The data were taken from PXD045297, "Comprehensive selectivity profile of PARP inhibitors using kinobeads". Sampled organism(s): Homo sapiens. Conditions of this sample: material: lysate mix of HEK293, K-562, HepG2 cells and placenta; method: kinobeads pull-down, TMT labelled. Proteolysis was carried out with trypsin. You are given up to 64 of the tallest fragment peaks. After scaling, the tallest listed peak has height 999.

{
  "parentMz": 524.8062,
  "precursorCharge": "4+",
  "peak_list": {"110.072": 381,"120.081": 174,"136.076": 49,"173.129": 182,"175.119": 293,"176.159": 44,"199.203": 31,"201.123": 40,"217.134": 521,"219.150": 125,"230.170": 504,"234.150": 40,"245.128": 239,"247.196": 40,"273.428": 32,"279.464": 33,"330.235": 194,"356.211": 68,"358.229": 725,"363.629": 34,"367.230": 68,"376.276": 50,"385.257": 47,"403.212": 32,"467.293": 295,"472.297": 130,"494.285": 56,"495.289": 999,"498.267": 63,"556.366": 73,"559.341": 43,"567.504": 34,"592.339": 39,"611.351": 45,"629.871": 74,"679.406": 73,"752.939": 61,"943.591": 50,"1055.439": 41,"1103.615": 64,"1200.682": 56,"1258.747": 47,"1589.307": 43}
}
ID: [TMT6plex]-QHPFVTVDSNK[TMT6plex]PIR
Estimated probability: 0.99
Competing matches: none
PTMs: a TMT 6/10/11-plex tag on the N-terminus and a TMT 6/10/11-plex tag on K11; Chemical formula: C89[13C]8H156N24[15N]2O25; Calculated mass: 2095.1944 Da; Intensity explained: 81%; Cleavages seen: 8 of 13; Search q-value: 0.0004; Protein: STE20-like serine/threonine-protein kinase (SLK, Q9H2G2); Residues: 288-301; Taxon: Homo sapiens; Neutral mass: 2095.196 Da; Residues the ladder does not order: T6-D8, S9-K11, P12-I13
Peak labels: 495.29 (b2), 358.23 (b1), 217.13 (internal PF-CO), 230.17 (whole tag), 110.07 (imm H), 467.29 (a2), 175.12 (y1), 245.13 (internal PF), 330.24 (a1), 173.13 (internal VT-CO), 120.08 (imm F), 472.30 (y6²⁺), 629.87 (y9²⁺), 679.41 (y10²⁺), 752.94 (y11²⁺), 943.59 (y6), 385.26 (y3), 559.34 (internal SNK[TMT6plex]), 201.12 (internal VT), 592.34 (b3)